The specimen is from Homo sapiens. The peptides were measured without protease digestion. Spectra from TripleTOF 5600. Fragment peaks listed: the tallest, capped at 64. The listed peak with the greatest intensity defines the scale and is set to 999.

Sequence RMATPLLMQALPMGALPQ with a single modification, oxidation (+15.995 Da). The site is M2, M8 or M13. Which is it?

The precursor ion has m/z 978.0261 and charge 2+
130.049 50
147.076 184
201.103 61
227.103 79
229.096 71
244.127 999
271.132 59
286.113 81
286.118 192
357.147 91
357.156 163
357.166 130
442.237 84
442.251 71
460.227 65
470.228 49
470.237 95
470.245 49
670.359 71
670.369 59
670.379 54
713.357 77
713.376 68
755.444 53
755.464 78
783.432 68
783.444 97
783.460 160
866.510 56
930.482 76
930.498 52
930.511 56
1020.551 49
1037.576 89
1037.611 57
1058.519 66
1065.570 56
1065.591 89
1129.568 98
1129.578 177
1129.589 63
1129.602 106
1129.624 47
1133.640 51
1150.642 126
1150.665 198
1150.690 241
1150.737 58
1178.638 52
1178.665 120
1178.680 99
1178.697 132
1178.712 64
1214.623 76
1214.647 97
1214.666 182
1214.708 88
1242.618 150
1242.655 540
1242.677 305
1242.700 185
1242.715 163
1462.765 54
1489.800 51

The modification sits at M8, so the peptide is RMATPLLM(ox)QALPMGALPQ. The site that agrees with y7 at 713.357, b8 at 930.482 and b11 at 1242.677 is M8 and not M13. Supporting ion data: b4 at 460.227 and b7 at 783.460. Fit: M8, not M2.

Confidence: confident, 99%
Annotation: {"130.05": "y1-NH3", "147.08": "y1", "227.10": "y2-NH3", "244.13": "y2", "271.13": "b2-NH3", "286.12": "internal-PMG", "357.16": "internal-PMGA", "442.24": "b4-H2O", "460.23": "b4", "470.24": "internal-PMGAL", "670.36": "b12 2+", "670.37": "b6", "713.36": "y7", "755.46": "a7", "783.46": "b7", "930.48": "b8", "1058.52": "b9", "1065.59": "b10-CH4SO", "1129.59": "b10", "1178.67": "b11-CH4SO", "1214.67": "a11", "1242.68": "b11"}